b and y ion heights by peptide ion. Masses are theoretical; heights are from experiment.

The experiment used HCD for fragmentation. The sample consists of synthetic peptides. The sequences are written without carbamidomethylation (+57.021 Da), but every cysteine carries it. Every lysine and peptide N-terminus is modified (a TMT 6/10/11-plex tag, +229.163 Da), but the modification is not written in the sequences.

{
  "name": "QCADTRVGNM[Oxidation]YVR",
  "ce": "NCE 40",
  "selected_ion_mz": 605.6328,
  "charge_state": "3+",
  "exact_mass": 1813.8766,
  "mass_to_charge": [175.119, 274.187, 358.229, 437.251, 481.240, 518.259, 556.287, 559.285, 589.297, 616.306, 689.824, 698.329, 704.323, 755.350, 805.371, 854.419],
  "intensity": [0.469, 0.049, 0.198, 0.074, 0.049, 0.148, 0.099, 0.025, 0.123, 0.173, 0.025, 0.025, 1.000, 0.037, 0.049, 0.025],
  "assignment": ["y1", "y2", "b1", "y3", "b6++", "b2", "y9++", "b8++", "b3", "b9++", "b10++", "y5", "b4", "y6", "b5", "y7"]
}

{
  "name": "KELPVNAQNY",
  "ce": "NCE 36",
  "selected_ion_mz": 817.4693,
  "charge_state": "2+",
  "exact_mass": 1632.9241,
  "mass_to_charge": [182.081, 296.124, 513.342, 570.363, 587.428, 605.882, 669.911, 716.471, 726.932, 829.555, 926.608, 1025.676, 1139.719, 1210.756, 1338.815],
  "intensity": [0.070, 0.070, 0.430, 1.000, 0.210, 0.440, 0.170, 0.560, 0.050, 0.490, 0.090, 0.140, 0.220, 0.100, 0.030],
  "assignment": ["y1", "y2", "b5++", "b6++", "b1", "b7++", "b8++", "b2", "b9++", "b3", "b4", "b5", "b6", "b7", "b8"]
}

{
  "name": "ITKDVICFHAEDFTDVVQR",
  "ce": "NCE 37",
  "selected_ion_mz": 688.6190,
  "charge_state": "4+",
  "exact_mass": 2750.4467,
  "mass_to_charge": [175.119, 303.178, 343.254, 401.284, 402.246, 458.797, 501.314, 508.331, 524.971, 548.650, 564.873, 591.664, 616.341, 630.006, 644.889, 658.815, 679.029, 717.389, 718.423, 751.054, 786.952, 822.471, 859.786, 864.457, 916.587, 979.484, 1108.527, 1179.564, 1316.623],
  "intensity": [0.210, 0.050, 0.060, 0.020, 0.080, 0.510, 0.400, 0.470, 0.270, 0.170, 0.610, 0.180, 0.130, 0.450, 1.000, 0.070, 0.050, 0.200, 0.690, 0.140, 0.050, 0.010, 0.020, 0.230, 0.010, 0.190, 0.240, 0.220, 0.020],
  "assignment": ["y1", "y2", "b1", "b3++", "y3", "b4++", "y4", "b5++", "b9+++", "b10+++", "b6++", "b11+++", "y5", "b12+++", "b7++", "y11++", "b13+++", "y6", "b8++", "b15+++", "b9++", "b10++", "b18+++", "y7", "b4", "y8", "y9", "y10", "y11"]
}

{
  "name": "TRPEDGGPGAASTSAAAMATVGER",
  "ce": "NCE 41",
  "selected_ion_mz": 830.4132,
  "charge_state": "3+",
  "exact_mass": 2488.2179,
  "mass_to_charge": [175.119, 181.095, 244.163, 304.162, 331.218, 357.211, 361.183, 414.724, 443.235, 460.251, 471.746, 487.319, 520.272, 548.783, 561.299, 584.301, 619.820, 632.336, 663.336, 713.414, 713.860, 757.376, 763.377, 792.894, 828.441, 834.414, 863.932, 885.463, 905.451, 942.484, 976.488, 1063.520, 1096.558, 1164.568, 1167.596, 1238.633, 1251.600, 1322.637, 1325.665, 1393.674, 1450.695, 1661.791],
  "intensity": [0.480, 0.010, 0.020, 0.020, 0.060, 0.120, 0.110, 0.530, 0.170, 0.120, 0.190, 0.110, 0.230, 1.000, 0.180, 0.830, 0.530, 0.270, 0.260, 0.060, 0.080, 0.140, 0.300, 0.140, 0.430, 0.440, 0.080, 0.060, 0.390, 0.190, 0.270, 0.330, 0.140, 0.150, 0.120, 0.060, 0.210, 0.100, 0.030, 0.030, 0.040, 0.040],
  "assignment": ["y1", "y3++", "b2++", "y2", "b1", "b4++", "y3", "b5++", "b6++", "y4", "b7++", "b2", "b8++", "b9++", "y5", "b10++", "b11++", "y6", "b12++", "b4", "b13++", "b14++", "y7", "b15++", "b5", "y8", "b17++", "b6", "y9", "b7", "y10", "y11", "b9", "y12", "b10", "b11", "y13", "y14", "b12", "y15", "y16", "y19"]
}

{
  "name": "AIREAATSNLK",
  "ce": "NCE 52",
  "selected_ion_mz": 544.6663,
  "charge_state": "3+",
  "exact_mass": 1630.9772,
  "mass_to_charge": [285.700, 301.207, 302.205, 350.221, 376.276, 385.740, 414.291, 421.258, 471.782, 489.360, 515.298, 570.393, 572.320, 603.403, 690.435, 770.472, 933.557, 1143.632],
  "intensity": [0.286, 1.000, 0.143, 0.131, 0.940, 0.036, 0.655, 0.036, 0.071, 0.333, 0.107, 0.071, 0.095, 0.179, 0.071, 0.048, 0.048, 0.083],
  "assignment": ["b3++", "b1", "y3++", "b4++", "y1", "b5++", "b2", "b6++", "b7++", "y2", "b8++", "b3", "b9++", "y3", "y4", "b5", "y7", "b9"]
}

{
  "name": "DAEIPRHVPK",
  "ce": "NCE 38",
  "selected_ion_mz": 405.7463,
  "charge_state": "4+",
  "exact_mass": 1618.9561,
  "mass_to_charge": [237.168, 345.197, 350.196, 376.276, 416.234, 433.282, 456.261, 473.328, 481.809, 524.790, 538.351, 545.277, 572.397, 574.325, 658.361, 709.456, 755.414, 911.515],
  "intensity": [0.500, 0.120, 0.020, 0.790, 0.210, 0.020, 1.000, 0.920, 0.320, 0.340, 0.010, 0.580, 0.020, 0.040, 0.220, 0.010, 0.010, 0.040],
  "assignment": ["y2++", "b1", "b7+++", "y1", "b2", "y5++", "b6++", "y2", "y6++", "b7++", "y7++", "b3", "y3", "b8++", "b4", "y4", "b5", "b6"]
}

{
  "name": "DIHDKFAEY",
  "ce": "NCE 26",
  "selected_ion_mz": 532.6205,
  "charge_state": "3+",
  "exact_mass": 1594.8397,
  "mass_to_charge": [182.081, 298.174, 311.124, 345.197, 355.687, 382.161, 458.281, 529.229, 534.316, 569.790, 595.340, 607.850, 626.332, 643.369, 707.890, 710.367, 886.487, 1001.514],
  "intensity": [0.250, 0.292, 0.083, 0.583, 0.333, 0.042, 0.292, 0.083, 0.875, 0.083, 0.083, 0.500, 0.375, 1.000, 0.791, 0.083, 0.167, 0.208],
  "assignment": ["y1", "b3++", "y2", "b1", "b4++", "y3", "b2", "y4", "b5++", "y7++", "b3", "b6++", "y8++", "b7++", "b8++", "b4", "y5", "y6"]
}

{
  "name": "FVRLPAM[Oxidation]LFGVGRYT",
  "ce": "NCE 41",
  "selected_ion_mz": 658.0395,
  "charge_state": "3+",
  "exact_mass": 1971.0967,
  "mass_to_charge": [120.066, 283.129, 316.708, 373.250, 377.239, 421.776, 439.230, 457.295, 476.307, 496.251, 530.812, 587.354, 595.320, 632.408, 652.341, 660.889, 689.399, 738.934, 767.444, 799.410, 845.495, 912.494],
  "intensity": [0.103, 0.218, 1.000, 0.092, 0.356, 0.115, 0.046, 0.218, 0.287, 0.172, 0.184, 0.138, 0.115, 0.069, 0.759, 0.103, 0.230, 0.046, 0.103, 0.667, 0.172, 0.345],
  "assignment": ["y1", "y2", "b3++", "b4++", "b1", "b5++", "y3", "b6++", "b2", "y4", "b7++", "b8++", "y5", "b3", "y6", "b9++", "b10++", "b11++", "b12++", "y7", "b13++", "y8"]
}

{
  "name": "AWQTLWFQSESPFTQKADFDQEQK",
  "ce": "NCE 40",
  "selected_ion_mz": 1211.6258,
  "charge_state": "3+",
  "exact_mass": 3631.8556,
  "mass_to_charge": [301.207, 376.276, 487.287, 504.334, 615.345, 633.377, 716.393, 761.435, 783.930, 829.477, 876.462, 898.483, 1015.556, 1020.544, 1023.531, 1064.060, 1138.558, 1162.625, 1209.595, 1290.683, 1506.758, 1566.853],
  "intensity": [0.900, 0.460, 0.560, 0.360, 0.830, 0.150, 1.000, 0.500, 0.060, 0.900, 0.130, 0.100, 0.440, 0.130, 0.300, 0.050, 0.210, 0.190, 0.220, 0.080, 0.040, 0.040],
  "assignment": ["b1", "y1", "b2", "y2", "b3", "y3", "b4", "y4", "y9++", "b5", "y5", "y11++", "b6", "y13++", "y6", "y14++", "y7", "b7", "y8", "b8", "b10", "y9"]
}

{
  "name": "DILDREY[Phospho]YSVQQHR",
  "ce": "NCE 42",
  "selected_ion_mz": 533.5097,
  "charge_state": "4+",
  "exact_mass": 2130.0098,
  "mass_to_charge": [156.593, 175.119, 312.178, 334.185, 345.197, 421.750, 440.236, 458.281, 486.272, 568.295, 571.365, 607.786, 667.363, 686.392, 689.318, 732.834],
  "intensity": [0.070, 1.000, 0.410, 0.050, 0.350, 0.180, 0.450, 0.360, 0.630, 0.720, 0.140, 0.740, 0.090, 0.260, 0.310, 0.310],
  "assignment": ["y2++", "y1", "y2", "y5++", "b1", "b5++", "y3", "b2", "b6++", "y4", "b3", "b7++", "y5", "b4", "b8++", "b9++"]
}